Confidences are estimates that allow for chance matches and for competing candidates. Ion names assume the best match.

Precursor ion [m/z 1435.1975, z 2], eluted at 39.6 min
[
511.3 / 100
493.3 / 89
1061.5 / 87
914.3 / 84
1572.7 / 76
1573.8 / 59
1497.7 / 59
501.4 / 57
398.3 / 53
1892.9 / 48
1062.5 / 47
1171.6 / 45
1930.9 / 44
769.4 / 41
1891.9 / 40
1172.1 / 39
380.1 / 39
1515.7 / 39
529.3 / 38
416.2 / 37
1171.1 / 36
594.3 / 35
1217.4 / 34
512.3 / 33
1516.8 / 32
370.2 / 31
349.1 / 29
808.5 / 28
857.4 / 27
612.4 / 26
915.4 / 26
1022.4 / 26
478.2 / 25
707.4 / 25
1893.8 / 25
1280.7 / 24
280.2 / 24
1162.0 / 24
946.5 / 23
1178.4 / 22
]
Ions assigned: {"349.1": "y3", "398.3": "b5-H2O", "416.2": "b5", "478.2": "y4", "511.3": "b6-H2O", "512.3": "b6-H2O isotope", "529.3": "b6", "707.4": "b8-H2O", "808.5": "b9-H2O", "857.4": "y7", "914.3": "y8", "1022.4": "y19++", "1061.5": "y9", "1062.5": "y9 isotope", "1162.0": "y22-H2O++", "1171.1": "y22++", "1217.4": "y11", "1280.7": "b13-NH3", "1515.7": "y14", "1516.8": "y14 isotope", "1572.7": "y15", "1573.8": "y15 isotope", "1930.9": "y18"}
Shortlist: {"LGTGSIPVTITEQGPNSGVFGTYDESDK": 0.90}
Elemental formula: C124H193N31O47 | Share of listed intensity explained: 60% | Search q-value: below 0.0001 | Species: Nitrosopumilus maritimus | Residues the ladder does not order: L1-S5, P7-T9, T11-Q13, P15-S17, G18-V19, T22-D24, S26-K28

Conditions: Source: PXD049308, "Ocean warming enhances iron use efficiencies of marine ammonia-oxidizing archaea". Organism of origin: Nitrosopumilus maritimus SCM1. Sample details: strain: SCM1; material: whole cells; medium: trace metal clean medium with 1 mM ammonia. The proteins had been digested by trypsin. Instrument of acquisition: Orbitrap Fusion. Low-resolution MS/MS; allow 0.5 m/z on fragment masses.